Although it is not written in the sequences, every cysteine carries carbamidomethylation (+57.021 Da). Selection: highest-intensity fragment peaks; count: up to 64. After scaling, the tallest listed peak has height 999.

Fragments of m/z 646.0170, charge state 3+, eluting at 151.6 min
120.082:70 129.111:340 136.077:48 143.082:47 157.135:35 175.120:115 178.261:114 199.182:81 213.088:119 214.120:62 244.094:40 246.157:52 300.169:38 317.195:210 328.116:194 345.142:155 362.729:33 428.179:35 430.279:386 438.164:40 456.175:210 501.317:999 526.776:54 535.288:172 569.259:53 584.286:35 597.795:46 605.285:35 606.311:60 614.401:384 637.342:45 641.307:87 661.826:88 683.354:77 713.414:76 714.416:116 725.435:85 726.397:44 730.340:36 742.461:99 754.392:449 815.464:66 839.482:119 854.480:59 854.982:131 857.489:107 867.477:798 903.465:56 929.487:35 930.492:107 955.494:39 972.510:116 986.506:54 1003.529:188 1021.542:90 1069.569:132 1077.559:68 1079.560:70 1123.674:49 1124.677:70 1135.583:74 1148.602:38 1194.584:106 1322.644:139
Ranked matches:
- IGLDHFALPDDQLAIAAR [0.99]
Modifications: none
Molecular formula: C87H138N24O26
Calculated monoisotopic mass: 1935.0214 Da
Explained intensity: 70%
Bond coverage: 12 of 17
Taxon: Rhizobium etli
Order not fixed by the main ion series: I1-F6
Fragment matches:
501.317 y(5)
867.477 b(8)
754.392 b(7)
430.279 y(4)
614.401 y(6)
317.195 y(3)
456.175 internal PDDQ
328.116 internal PDD
535.288 y(10)^2+
1322.644 b(12)
1069.569 y(10)
839.482 y(8)-H2O
213.088 internal PD
972.510 y(9)
175.120 y(1)
857.489 y(8)
1194.584 b(11)
742.461 y(7)
661.826 b(12)^2+
725.435 y(7)-NH3
683.354 b(6)
120.082 imm F
1079.560 b(10)
903.465 y(17)-NH3^2+
526.776 y(10)-NH3^2+
569.259 internal PDDQL
246.157 y(2)
143.082 internal AA
597.795 b(11)^2+
726.397 a(7)
244.094 internal DQ
955.494 y(9)-NH3
300.169 y(3)-NH3

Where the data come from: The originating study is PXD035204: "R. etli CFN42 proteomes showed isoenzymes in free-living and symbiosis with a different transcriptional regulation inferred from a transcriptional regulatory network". The sample was prepared from Rhizobium etli CFN 42. Conditions of this sample: strain: CFN42; material: bacteroids from root nodules; setting: symbiosis with Phaseolus vulgaris; time: 18 days post-inoculation. Enzymatic digestion was performed using trypsin. Run on LTQ, fragmented with HCD.